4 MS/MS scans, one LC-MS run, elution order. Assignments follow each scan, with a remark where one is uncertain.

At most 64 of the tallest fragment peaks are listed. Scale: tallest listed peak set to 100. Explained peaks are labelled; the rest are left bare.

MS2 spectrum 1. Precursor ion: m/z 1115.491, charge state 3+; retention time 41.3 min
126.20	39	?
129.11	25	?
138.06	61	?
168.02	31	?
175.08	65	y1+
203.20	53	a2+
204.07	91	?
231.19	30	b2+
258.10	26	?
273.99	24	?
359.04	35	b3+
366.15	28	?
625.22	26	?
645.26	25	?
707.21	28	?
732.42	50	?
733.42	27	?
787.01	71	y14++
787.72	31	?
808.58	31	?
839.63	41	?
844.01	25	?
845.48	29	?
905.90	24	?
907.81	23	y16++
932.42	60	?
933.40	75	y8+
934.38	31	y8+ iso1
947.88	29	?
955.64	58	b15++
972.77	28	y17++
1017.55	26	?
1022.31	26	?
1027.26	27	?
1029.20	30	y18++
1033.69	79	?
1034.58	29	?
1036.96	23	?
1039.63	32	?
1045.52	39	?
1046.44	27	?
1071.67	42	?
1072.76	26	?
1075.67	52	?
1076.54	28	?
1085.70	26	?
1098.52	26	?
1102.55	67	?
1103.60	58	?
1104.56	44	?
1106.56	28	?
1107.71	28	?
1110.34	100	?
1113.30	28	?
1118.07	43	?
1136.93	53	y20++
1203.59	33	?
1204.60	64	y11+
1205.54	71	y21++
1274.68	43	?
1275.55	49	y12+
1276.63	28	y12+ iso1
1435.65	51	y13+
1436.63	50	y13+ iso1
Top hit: MVQEQC[+57.0215]C[+57.0215]HSQLEELHC[+57.0215]ATGISLANEQ[+0.9840]DR [0.30]; MVQEQC[+57.0215]C[+57.0215]HSQLEELHC[+57.0215]ATGISLANEQDR with an M+1 precursor [0.25]; MVQEQC[+57.0215]C[+57.0215]HSQLEELHC[+57.0215]ATGISLAN[+0.9840]EQDR [0.10]

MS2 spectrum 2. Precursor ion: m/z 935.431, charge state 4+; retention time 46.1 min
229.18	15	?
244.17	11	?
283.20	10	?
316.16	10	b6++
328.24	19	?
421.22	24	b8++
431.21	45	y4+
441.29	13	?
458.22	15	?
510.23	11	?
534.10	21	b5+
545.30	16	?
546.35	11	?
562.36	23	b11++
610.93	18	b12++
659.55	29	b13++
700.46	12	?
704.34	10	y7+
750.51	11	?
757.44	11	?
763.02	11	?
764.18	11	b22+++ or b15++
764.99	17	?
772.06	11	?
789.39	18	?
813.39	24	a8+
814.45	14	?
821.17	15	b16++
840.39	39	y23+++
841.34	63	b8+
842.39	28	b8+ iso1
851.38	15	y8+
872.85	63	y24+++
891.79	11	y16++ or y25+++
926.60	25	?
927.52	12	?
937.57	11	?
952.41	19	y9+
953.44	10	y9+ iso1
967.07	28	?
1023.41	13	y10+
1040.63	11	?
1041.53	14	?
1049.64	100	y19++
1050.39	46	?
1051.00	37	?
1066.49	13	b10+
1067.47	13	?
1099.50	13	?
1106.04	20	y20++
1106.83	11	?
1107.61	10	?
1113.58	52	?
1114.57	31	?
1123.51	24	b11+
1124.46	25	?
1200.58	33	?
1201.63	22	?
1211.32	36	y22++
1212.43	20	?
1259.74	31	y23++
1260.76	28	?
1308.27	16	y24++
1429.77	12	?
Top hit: DHSHGPPLPQGPPPLLPMSC[+57.0215]SSC[+57.0215]QHATFGTN[+0.9840]GAQR with an M+1 precursor [0.90]
Bonds covered: 14 of 34

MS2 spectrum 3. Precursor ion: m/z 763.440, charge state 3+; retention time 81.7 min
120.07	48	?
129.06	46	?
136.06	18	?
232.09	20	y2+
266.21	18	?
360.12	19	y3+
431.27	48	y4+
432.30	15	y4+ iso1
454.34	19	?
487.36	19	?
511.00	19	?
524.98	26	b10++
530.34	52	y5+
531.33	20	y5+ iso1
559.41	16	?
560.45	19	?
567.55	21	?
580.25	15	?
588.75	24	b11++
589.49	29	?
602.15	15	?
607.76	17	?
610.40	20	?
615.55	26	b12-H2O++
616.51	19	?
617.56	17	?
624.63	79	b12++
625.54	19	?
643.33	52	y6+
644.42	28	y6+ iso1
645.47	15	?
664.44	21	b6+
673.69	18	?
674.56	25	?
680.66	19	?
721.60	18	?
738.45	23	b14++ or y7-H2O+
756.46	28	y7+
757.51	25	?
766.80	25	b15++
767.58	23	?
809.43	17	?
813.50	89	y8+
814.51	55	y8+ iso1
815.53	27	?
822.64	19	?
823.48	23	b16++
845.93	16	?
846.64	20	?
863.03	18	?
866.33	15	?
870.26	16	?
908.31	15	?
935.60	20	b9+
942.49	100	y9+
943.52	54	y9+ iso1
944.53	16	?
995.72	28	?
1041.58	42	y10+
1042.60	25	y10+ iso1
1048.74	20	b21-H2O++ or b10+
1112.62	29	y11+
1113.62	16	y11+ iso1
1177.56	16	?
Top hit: LDAHKVLSALQAVQ[+0.9840]GLLVAQGR [0.98]
Bonds covered: 13 of 21

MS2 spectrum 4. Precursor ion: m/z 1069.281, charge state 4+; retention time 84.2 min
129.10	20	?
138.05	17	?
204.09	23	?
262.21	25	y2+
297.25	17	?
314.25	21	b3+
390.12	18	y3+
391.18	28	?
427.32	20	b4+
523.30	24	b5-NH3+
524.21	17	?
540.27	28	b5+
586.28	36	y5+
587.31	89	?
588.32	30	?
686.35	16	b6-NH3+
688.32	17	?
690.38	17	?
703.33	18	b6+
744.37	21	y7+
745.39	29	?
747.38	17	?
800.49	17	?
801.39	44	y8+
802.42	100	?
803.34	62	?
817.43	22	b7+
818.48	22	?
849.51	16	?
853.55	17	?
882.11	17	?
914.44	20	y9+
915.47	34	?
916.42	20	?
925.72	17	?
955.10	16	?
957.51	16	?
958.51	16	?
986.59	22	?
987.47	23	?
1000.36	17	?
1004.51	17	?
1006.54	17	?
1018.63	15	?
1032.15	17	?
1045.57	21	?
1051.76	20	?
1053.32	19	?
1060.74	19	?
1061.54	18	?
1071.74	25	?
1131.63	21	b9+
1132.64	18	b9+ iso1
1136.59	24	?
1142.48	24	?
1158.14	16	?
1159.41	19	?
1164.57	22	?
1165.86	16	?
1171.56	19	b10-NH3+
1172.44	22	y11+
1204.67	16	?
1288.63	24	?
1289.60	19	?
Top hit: QGQIIYNWQGAQSTQDEVAASAILTAQLDEELGGTPVQSR with an M+1 precursor [0.70]; QGQIIYNWQGAQSTQDEVAASAILTAQLDEELGGTPVQ[+0.9840]SR [0.15]
A deamidated peptide is hard to tell from a heavier isotope of the unmodified one.

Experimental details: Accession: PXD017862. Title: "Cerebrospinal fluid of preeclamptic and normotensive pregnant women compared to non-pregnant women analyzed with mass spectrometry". Derived from Homo sapiens. Sample conditions: material: cerebrospinal fluid; clinical group: non-pregnant. Proteolysis: trypsin. Acquisition details: instrument Orbitrap Fusion Lumos, fragmentation HCD. Fragment m/z values are accurate only to about 0.5.